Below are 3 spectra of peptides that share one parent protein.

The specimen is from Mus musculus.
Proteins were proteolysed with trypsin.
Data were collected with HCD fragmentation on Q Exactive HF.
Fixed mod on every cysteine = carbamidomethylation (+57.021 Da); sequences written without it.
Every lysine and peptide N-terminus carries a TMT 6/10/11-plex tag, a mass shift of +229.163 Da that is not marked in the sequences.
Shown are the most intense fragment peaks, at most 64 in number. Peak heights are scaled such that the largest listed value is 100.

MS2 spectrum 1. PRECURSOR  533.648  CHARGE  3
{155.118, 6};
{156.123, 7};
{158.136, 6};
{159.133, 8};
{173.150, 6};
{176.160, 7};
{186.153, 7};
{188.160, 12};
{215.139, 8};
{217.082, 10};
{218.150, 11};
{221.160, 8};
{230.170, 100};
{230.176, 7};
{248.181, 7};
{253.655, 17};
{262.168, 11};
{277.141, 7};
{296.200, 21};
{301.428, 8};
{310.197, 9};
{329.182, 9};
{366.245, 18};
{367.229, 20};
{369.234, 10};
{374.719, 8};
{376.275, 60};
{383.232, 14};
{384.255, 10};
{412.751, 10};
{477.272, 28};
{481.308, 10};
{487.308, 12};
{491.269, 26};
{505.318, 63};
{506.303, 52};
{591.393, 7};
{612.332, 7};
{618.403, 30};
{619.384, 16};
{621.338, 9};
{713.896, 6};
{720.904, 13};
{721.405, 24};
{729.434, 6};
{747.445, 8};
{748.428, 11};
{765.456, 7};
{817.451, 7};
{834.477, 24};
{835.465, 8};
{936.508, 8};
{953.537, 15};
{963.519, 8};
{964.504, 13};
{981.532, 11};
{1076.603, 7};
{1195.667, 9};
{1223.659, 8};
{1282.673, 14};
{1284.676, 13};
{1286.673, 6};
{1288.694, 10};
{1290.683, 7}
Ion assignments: {"y1 +K": 376.275, "y2 +E": 505.318, "y3 +L": 618.403, "y4 +E": 747.445, "y5 +S": 834.477, "y6 +E": 963.519, "y7 +I": 1076.603, "b1 +H": 367.229, "b2++ +R": 262.168, "b4 +IE": 765.456, "b4++": 383.232, "b6 +SE": 981.532, "b6++": 491.269, "b8 +LE": 1223.659, "b8++": 612.332, "y2-H2O": 487.308, "y4-H2O": 729.434, "y5-NH3": 817.451, "b2-NH3": 506.303, "b2-NH3++": 253.655, "b3-NH3": 619.384, "b3-NH3++": 310.197, "b4-NH3": 748.428, "b4-NH3++": 374.719, "b5-NH3": 835.465, "b6-NH3": 964.504, "a6": 953.537, "a8": 1195.667, "int. ES": 217.082, "cleaved tag": 230.170}
Best hit: HRIESELEK
ID confidence: confident, 99%

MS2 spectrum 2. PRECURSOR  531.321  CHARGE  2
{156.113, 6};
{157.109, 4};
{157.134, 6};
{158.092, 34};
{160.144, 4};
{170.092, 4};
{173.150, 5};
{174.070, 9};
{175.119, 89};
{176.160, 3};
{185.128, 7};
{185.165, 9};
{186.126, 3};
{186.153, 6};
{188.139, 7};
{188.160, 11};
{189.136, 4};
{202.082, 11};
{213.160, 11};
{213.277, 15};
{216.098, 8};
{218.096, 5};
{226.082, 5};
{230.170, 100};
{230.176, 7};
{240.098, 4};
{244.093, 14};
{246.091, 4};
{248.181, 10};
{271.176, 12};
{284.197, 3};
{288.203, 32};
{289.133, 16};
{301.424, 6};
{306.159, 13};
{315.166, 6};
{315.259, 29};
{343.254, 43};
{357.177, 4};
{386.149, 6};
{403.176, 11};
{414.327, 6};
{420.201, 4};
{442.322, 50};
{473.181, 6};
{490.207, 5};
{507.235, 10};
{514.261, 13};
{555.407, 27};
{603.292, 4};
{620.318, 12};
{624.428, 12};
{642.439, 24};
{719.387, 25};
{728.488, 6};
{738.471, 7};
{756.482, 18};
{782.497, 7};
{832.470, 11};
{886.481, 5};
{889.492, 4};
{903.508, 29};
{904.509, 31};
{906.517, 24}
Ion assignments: {"y1 +R": 175.119, "y2 +M": 306.159, "y3 +N": 420.201, "y4 +S": 507.235, "y5 +L": 620.318, "y6 +V": 719.387, "b1 +I": 343.254, "b2 +V": 442.322, "b3 +L": 555.407, "b4 +S": 642.439, "b5 +N": 756.482, "y1-H2O": 157.109, "y1-NH3": 158.092, "y2-NH3": 289.133, "y3-NH3": 403.176, "y4-NH3": 490.207, "y5-NH3": 603.292, "b4-H2O": 624.428, "b5-H2O": 738.471, "a1": 315.259, "a2": 414.327, "a5": 728.488, "int. VL-CO": 185.165, "int. SN": 202.082, "int. VL": 213.160, "int. NM-CO": 218.096, "int. NM": 246.091, "int. LSN": 315.166, "cleaved tag": 230.170}
Best hit: IVLSNMR
ID confidence: confident, 99%

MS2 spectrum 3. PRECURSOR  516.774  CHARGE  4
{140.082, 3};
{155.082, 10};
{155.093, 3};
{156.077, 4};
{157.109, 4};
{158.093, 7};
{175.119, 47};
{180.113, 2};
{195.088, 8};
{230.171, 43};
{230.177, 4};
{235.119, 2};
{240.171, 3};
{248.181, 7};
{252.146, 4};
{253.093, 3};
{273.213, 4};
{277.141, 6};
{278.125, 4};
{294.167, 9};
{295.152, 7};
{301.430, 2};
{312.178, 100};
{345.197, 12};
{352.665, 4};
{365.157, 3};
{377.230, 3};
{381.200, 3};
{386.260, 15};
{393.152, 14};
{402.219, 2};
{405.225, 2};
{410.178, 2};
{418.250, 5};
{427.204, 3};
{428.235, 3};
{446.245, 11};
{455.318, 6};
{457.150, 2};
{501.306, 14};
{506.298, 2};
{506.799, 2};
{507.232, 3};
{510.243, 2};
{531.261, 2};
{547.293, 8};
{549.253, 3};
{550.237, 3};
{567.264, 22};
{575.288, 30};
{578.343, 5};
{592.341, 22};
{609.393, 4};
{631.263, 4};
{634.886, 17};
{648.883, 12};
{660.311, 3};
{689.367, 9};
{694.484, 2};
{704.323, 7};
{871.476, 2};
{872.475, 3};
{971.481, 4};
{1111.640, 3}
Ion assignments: {"y1 +R": 175.119, "y2 +H": 312.178, "y3 +D": 427.204, "y5 +GM(ox)": 631.263, "b1 +D": 345.197, "b2 +T": 446.245, "b3 +E": 575.288, "b7++": 592.341, "b8++ +L": 648.883, "y1-H2O": 157.109, "y1-NH3": 158.093, "y2-H2O": 294.167, "y2-NH3": 295.152, "y3-NH3": 410.178, "y4-CH4SO": 510.243, "y5-CH4SO": 567.264, "y6-CH4SO": 704.323, "y9-CH4SO": 971.481, "b2-H2O": 428.235, "b5-H2O++": 506.298, "a2": 418.250, "a3": 547.293, "int. PG": 155.082, "int. HG": 195.088, "int. DH": 253.093, "int. PGLH": 405.225, "int. PK": 455.318, "int. HGM(ox)D": 457.150, "int. PKPG": 609.393, "cleaved tag": 230.171, "b5-H2O++ iso1": 506.799}
Best hit: DTEPKPGLHGM(ox)DHR
ID confidence: confident, 99%

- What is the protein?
  IQ motif and SEC7 domain-containing protein 1 (Iqsec1, Q8R0S2).

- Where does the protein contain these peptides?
  IVLSNMR (169-175), DTEPKPGLHGMDHR (276-289), HRIESELEK (868-876).

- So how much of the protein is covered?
  Residue count: 30 covered of 961 total (3%).